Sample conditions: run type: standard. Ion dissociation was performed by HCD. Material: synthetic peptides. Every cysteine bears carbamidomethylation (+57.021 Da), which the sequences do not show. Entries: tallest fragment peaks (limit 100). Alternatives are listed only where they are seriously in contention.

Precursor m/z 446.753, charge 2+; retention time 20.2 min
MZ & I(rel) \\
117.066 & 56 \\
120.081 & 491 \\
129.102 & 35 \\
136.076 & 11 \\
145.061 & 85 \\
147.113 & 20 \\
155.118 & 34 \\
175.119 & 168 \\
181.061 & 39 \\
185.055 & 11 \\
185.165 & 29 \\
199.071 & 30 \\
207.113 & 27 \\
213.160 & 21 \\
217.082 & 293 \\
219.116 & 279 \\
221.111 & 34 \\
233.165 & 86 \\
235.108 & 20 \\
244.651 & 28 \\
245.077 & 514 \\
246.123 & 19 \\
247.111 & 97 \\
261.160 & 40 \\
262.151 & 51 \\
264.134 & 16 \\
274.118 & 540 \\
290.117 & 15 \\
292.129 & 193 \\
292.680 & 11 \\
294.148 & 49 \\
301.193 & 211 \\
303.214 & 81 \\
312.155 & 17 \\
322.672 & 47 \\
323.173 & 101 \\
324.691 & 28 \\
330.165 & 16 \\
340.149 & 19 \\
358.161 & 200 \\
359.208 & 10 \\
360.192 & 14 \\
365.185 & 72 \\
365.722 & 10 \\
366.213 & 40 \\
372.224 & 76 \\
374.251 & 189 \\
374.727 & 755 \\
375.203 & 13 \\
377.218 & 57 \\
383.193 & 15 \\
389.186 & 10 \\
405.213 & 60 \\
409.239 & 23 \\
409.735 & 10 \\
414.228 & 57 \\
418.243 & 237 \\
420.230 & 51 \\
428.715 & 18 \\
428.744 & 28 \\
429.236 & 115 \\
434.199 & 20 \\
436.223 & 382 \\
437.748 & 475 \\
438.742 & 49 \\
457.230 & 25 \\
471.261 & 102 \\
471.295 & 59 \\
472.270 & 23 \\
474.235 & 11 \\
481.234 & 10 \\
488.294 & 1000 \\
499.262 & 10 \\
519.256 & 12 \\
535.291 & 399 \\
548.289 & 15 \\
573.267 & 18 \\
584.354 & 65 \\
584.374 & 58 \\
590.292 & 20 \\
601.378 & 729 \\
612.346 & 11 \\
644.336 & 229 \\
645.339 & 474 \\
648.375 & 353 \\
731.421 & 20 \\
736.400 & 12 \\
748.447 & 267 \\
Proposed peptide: GSFLNAKR
Confidence: 0.99
Other contenders: n/a
Modifications: none; Formula: C39H65N13O11; Calculated mass: 891.4926 Da; Bonds covered: 7 of 7
Fragment annotation: 117.07 = a2 | 120.08 = Imm-F | 145.06 = b2 | 175.12 = y1 | 207.11 = internal-SF-CO | 233.17 = internal-FL-CO | 235.11 = internal-SF | 244.65 = y4^2 | 261.16 = internal-FL | 264.13 = a3 | 274.12 = b3-H2O | 292.13 = b3 | 292.68 = y5-NH3^2 | 301.19 = y5^2 | 303.21 = y2 | 366.21 = y6-NH3^2 | 374.25 = y3 | 374.73 = y6^2 | 375.20 = internal-FLN | 377.22 = a4 | 405.21 = b4 | 409.24 = y7-H2O^2 | 418.24 = y7^2 | 437.75 = precursor-H2O^2 | 488.29 = y4 | 519.26 = b5 | 573.27 = b6-NH3 | 584.35 = y5-NH3 | 590.29 = b6 | 601.38 = y5 | 731.42 = y6-NH3 | 748.45 = y6